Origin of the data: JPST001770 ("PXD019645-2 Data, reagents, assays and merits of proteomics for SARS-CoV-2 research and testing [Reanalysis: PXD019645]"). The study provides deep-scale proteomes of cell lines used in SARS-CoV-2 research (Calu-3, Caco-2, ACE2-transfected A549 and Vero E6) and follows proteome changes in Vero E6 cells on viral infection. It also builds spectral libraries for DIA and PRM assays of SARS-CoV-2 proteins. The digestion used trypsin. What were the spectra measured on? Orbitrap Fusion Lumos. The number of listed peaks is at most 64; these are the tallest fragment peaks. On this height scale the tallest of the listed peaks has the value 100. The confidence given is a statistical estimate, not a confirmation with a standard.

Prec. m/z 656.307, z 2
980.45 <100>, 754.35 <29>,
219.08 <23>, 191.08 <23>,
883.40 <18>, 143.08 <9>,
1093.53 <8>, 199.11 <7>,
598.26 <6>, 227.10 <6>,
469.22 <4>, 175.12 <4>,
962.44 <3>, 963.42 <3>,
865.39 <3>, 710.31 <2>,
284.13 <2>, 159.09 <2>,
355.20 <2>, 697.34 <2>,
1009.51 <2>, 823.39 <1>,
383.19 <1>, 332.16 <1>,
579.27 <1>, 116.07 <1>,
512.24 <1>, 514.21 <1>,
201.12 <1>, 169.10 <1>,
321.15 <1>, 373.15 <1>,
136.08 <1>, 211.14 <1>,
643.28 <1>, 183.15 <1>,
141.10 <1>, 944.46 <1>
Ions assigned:
175.12,y1 +R
469.22,y3 +MY
598.26,y4 +E
697.34,y5 +V
754.35,y6 +G
883.40,y7 +E
980.45,y8 +P
1093.53,y9 +L
219.08,b2 +SM
332.16,b3 +L
321.15,y2-NH3
865.39,y7-H2O
962.44,y8-H2O
963.42,y8-NH3
191.08,a2
183.15,internal LP-CO
199.11,internal PE-CO
211.14,internal LP
227.10,internal PE
284.13,internal PEG
383.19,internal PEGV
512.24,internal PEGVE
643.28,internal PEGVEM
136.08,Imm-Y
Peptide candidates:
  SMLPEGVEMYR: firm
Calculated monoisotopic mass: 1310.5999 Da
Explained intensity: 90%
Backbone bonds with an ion: 8 of 10
Neutral mass: 1310.599 Da